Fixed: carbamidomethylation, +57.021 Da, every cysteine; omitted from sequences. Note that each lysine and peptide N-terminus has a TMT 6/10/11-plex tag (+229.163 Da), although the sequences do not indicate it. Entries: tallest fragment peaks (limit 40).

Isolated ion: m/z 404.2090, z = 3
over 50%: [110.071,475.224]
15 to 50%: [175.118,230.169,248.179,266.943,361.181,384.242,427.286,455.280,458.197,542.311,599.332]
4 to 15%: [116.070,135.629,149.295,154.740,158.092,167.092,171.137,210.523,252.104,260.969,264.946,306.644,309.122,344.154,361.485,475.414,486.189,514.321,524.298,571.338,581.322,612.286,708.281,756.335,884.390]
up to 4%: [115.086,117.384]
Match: PGASGHNGER
Reliability: secure
Close rivals: none close
Mods: only the fixed ones
Formula: C46[13C]4H80N17[15N]O17
Mass error: -0.1 ppm
Explained intensity: 77%
Backbone bonds with an ion: 8 of 9
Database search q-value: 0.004
Organism: Mus musculus
Precursor neutral mass: 1209.605 Da
Order not fixed by the main ion series: G8-E9
Matched peaks: {"110.071": "Imm-H", "475.224": "y4", "599.332": "b5", "175.118": "y1", "542.311": "b4", "455.280": "b3", "230.169": "intact tag", "384.242": "b2", "361.181": "y3", "427.286": "a3", "458.197": "y4-NH3", "306.644": "y5++", "884.390": "y9", "571.338": "a5", "612.286": "y5", "524.298": "b4-H2O", "158.092": "y1-NH3", "756.335": "y7", "344.154": "y3-NH3", "581.322": "b5-H2O"}

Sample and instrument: The study's record names Homo sapiens and Mus musculus. Sample conditions: method: TMT isobaric labelling, high pH reversed-phase fractionation, nanoLC-MS/MS DDA; fraction: fraction 3. The protease here was trypsin. The peptide ions were fragmented by HCD.